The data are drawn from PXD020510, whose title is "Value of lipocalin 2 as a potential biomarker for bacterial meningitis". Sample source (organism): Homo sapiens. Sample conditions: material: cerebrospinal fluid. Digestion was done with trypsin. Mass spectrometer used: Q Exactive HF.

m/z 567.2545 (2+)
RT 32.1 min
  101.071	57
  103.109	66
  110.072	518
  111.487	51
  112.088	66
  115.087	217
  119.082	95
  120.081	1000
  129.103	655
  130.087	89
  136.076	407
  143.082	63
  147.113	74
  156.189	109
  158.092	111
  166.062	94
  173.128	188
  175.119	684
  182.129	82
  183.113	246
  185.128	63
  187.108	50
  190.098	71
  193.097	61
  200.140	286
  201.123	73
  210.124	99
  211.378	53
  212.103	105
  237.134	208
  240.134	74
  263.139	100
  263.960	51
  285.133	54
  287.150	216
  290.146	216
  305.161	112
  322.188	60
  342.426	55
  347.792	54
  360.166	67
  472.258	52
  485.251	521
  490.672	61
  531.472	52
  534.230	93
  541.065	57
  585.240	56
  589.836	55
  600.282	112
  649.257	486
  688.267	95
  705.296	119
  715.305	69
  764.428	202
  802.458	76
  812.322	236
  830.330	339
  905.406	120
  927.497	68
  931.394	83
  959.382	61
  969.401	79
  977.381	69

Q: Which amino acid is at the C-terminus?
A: That is arginine (R).

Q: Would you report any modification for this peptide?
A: No modification to report.

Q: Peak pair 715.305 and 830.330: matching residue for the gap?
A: gap=115.025; residue=aspartate (D); residue mass=115.027

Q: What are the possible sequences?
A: FRDDDYFR, near certain

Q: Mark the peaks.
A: y1+ 175.119; y2+ 322.188; y3+ 485.251; y4+ 600.282; y5+ 715.305; y6+ 830.330; b4+ 534.230; b5+ 649.257; b6+ 812.322; b7+ 959.382; y1-NH3+ 158.092; y2-NH3+ 305.161; y7-NH3+ 969.401; b2-NH3+ 287.150; a7+ 931.394; imm R-NH3 112.088; imm F 120.081; imm Y 136.076

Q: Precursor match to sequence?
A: Calc. m/z 567.2542, error +0.6 ppm.

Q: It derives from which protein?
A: Testican-1 (SPOCK1, Q08629), residues 60 to 67; number of other genes with the same peptide: 1.